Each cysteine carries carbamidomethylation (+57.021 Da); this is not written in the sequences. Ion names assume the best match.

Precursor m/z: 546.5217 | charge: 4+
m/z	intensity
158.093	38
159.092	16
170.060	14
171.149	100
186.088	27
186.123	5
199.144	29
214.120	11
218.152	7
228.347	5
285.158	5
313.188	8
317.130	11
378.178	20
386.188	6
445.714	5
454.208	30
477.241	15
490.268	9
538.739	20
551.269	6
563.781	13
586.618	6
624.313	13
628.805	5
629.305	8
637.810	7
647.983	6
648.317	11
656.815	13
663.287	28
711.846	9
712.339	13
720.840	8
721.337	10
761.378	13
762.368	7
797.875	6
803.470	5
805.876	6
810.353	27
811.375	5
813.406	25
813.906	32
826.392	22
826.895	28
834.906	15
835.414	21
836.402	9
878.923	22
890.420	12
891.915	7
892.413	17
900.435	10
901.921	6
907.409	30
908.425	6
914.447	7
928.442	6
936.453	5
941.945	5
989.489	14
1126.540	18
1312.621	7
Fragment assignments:
| m/z | ion |
|---|---|
| 218.152 | y2 |
| 378.178 | y3 |
| 477.241 | y4 |
| 624.313 | y5 |
| 761.378 | y6 |
| 890.420 | y7 |
| 445.714 | y7^2 |
| 989.489 | y8 |
| 1126.540 | y9 |
| 563.781 | y9^2 |
| 1312.621 | y10 |
| 656.815 | y10^2 |
| 720.840 | y11^2 |
| 834.906 | y13^2 |
| 900.435 | y14^2 |
| 199.144 | b2 |
| 313.188 | b3 |
| 711.846 | b12^2 |
| 712.339 | y11-NH3^2 |
| 797.875 | y12-NH3^2 |
| 826.392 | y13-NH3^2 |
| 891.915 | y14-NH3^2 |
| 171.149 | a2 |
| 158.093 | int(NA-CO) |
| 186.088 | int(NA) |
| 186.123 | int(VN-CO) |
| 214.120 | int(VN) |
| 285.158 | int(VNA) |
| 317.130 | int(NAM) |
| 551.269 | int(QWHV) |
| 159.092 | imm W |
| 721.337 | y11^2 isotope |
| 826.895 | y13-NH3^2 isotope |
| 835.414 | y13^2 isotope |
Candidate: VVNAMGK(carb)QWHVEHFVCAK
Chance of being right: 0.70
Neutral mass: 2182.058 Da

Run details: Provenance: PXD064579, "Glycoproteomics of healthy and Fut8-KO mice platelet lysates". Material from Mus musculus was analysed. Sample conditions: material: platelet lysate; extract: HILIC glycopeptide enrichment of tryptic peptides. The proteins were cleaved with trypsin. Instrument: Orbitrap Exploris 480, HCD.